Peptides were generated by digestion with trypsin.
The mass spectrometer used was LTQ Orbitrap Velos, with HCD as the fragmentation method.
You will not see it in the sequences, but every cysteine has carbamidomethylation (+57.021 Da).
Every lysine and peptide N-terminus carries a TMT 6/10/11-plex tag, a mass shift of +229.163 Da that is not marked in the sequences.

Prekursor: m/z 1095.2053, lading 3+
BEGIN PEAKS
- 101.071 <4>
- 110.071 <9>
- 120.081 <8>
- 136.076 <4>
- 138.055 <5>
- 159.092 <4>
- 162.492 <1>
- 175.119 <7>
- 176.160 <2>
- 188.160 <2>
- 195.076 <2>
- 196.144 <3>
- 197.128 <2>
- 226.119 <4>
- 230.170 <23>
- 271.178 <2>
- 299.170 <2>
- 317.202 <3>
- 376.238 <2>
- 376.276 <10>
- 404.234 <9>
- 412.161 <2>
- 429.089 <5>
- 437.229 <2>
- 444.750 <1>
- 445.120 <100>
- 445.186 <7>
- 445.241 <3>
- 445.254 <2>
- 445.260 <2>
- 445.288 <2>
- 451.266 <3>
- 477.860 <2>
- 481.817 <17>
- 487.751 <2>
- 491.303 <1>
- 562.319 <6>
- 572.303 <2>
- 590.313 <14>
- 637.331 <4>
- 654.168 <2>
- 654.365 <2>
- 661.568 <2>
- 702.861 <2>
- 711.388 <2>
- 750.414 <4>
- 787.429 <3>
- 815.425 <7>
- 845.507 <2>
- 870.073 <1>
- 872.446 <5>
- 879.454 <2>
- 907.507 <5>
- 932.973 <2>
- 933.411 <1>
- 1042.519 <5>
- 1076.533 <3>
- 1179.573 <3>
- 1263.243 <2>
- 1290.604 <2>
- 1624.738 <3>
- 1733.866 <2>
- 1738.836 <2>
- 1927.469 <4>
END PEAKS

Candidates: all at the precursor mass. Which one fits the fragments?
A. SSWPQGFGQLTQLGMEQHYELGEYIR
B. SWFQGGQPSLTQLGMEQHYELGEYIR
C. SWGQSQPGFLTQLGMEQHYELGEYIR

Chosen: A (SSWPQGFGQLTQLGMEQHYELGEYIR). Matched b and y ion counts: 14 for A, 9 for B and 9 for C.

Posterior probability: 0.99
Peak labels: 175.119 (y1), 451.266 (y3), 637.331 (y5), 750.414 (y6), 879.454 (y7), 1042.519 (y8), 1179.573 (y9), 1624.738 (y13), 317.202 (b1), 404.234 (b2), 590.313 (b3), 815.425 (b5), 872.446 (b6), 1076.533 (b8), 271.178 (y2-NH3), 1290.604 (y10-NH3), 572.303 (b3-H2O), 376.238 (a2), 562.319 (a3), 787.429 (a5), 299.170 (int. GQL), 101.071 (Q immonium), 110.071 (H immonium), 120.081 (F immonium), 136.076 (Y immonium), 159.092 (W immonium), 230.170 (whole tag)